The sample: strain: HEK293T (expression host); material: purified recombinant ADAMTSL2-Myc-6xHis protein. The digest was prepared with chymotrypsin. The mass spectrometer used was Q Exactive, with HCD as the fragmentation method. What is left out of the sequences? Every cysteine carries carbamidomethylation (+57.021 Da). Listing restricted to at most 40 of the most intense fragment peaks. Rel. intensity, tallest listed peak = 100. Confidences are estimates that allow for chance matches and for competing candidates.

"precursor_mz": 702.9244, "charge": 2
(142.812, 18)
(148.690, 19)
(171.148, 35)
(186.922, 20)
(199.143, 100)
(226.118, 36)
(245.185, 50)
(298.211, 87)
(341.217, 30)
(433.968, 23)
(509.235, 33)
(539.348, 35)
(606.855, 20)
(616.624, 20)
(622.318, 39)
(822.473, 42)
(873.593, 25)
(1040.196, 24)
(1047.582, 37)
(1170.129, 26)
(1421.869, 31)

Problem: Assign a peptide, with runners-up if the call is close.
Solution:
  VVVLQPDAPQILL 99%

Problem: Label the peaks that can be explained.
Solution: 171.148 a2 | 199.143 b2 | 226.118 QP internal | 245.185 y2 | 298.211 b3 | 341.217 VLQ internal | 509.235 PDAPQ internal | 539.348 b5 | 622.318 PDAPQI internal | 822.473 b8 | 1047.582 b10

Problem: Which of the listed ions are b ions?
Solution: b2, b3, b5, b8 and b10.